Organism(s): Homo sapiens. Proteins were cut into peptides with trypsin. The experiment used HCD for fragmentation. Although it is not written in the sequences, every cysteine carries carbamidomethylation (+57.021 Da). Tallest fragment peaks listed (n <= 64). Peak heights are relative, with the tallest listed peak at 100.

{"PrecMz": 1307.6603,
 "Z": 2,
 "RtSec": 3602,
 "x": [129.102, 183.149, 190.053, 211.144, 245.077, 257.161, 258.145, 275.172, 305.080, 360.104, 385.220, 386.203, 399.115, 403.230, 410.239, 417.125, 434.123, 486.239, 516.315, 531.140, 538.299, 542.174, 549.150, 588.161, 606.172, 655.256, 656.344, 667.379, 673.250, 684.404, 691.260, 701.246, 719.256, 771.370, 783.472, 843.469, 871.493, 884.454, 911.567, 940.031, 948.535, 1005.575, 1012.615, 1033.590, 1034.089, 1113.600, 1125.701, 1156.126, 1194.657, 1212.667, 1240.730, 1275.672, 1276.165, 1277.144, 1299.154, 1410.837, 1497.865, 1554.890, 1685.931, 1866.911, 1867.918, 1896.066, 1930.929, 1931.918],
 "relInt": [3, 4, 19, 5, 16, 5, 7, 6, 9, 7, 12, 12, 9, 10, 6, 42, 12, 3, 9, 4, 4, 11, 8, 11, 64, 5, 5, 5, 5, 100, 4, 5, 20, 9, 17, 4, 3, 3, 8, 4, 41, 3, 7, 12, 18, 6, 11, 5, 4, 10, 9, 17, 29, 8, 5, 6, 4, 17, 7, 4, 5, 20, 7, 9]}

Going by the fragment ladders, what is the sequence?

The precursor has m/z 1307.6603 and charge 2+, which gives a neutral mass of 2613.306 Da.

y series from the C-terminal end, starting value H2O + H+ (19.018):
y2 275.172: +256.154 = tentatively K + Q, order unknown
y3 403.230: +128.058 = Q
y4 516.315: +113.085 = L/I
y6 684.404: +168.089 = tentatively A + P, order unknown
y7 783.472: +99.068 = V
y8 911.567: +128.095 = K
y9 1012.615: +101.048 = T
y10 1125.701: +113.086 = L/I
y11 1240.730: +115.029 = D
y13 1410.837: +170.107 = tentatively A + V, or G + L/I, order unknown
y14 1497.865: +87.028 = S
y15 1554.890: +57.025 = G
y16 1685.931: +131.041 = M
y18 1896.066: +210.135 = tentatively L/I + P, order unknown
Final y -> MH+: 718.25 = an unresolved gap

We read the b series from the N-terminus, starting from a proton (1.007):
b1 190.053: +189.046 = M(+15.99) with the terminal +42.01
b2 305.080: +115.027 = D
b3 434.123: +129.043 = E
b4 549.150: +115.027 = D
b5 606.172: +57.022 = G
b6 719.256: +113.084 = L/I
b 1930.929: +1211.673 = an unresolved gap

Sequence with mass gaps: [+42.0106]-M[+15.9949]DEDGL<210.135>MGS<170.107>DLTKV<168.089>LQ<256.154>. Leu and Ile weigh the same, so both are written L.

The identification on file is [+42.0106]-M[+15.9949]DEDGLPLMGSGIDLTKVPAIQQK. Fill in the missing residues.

PL weighs 210.137, for the gap of 210.135.
GI weighs 170.106, for the gap of 170.107.
PA weighs 168.090, for the gap of 168.089.
QK weighs 256.154, for the gap of 256.154.
Total: 2613.303 Da calculated, 2613.306 Da from the precursor.

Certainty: 0.99
What each peak is: 129.102 = y1-18 | 183.149 = internal LP-28 | 190.053 = b1 | 211.144 = internal LP | 245.077 = internal DE | 257.161 = y2-18 | 258.145 = y2-17 | 275.172 = y2 | 305.080 = b2 | 360.104 = internal DED | 385.220 = y3-18 | 386.203 = y3-17 | 403.230 = y3 | 410.239 = internal PAIQ | 417.125 = internal DEDG | 434.123 = b3 | 486.239 = internal PLMGS | 516.315 = y4 | 531.140 = b4-18 | 538.299 = internal PAIQQ | 542.174 = b5-64 | 549.150 = b4 | 588.161 = b5-18 | 606.172 = b5 | 655.256 = b6-64 | 667.379 = y6-17 | 684.404 = y6 | 691.260 = a6 | 701.246 = b6-18 | 719.256 = b6 | 783.472 = y7 | 843.469 = y16^2+ | 911.567 = y8 | 940.031 = y18-17^2+ | 948.535 = y18^2+ | 1012.615 = y9 | 1033.590 = y20^2+ | 1034.089 = y20^2+ iso1 | 1125.701 = y10 | 1240.730 = y11 | 1299.154 = p-17^2+ | 1410.837 = y13 | 1497.865 = y14 | 1554.890 = y15 | 1685.931 = y16 | 1866.911 = b18-64 | 1867.918 = b18-64 iso1 | 1896.066 = y18 | 1930.929 = b18 | 1931.918 = b18 iso1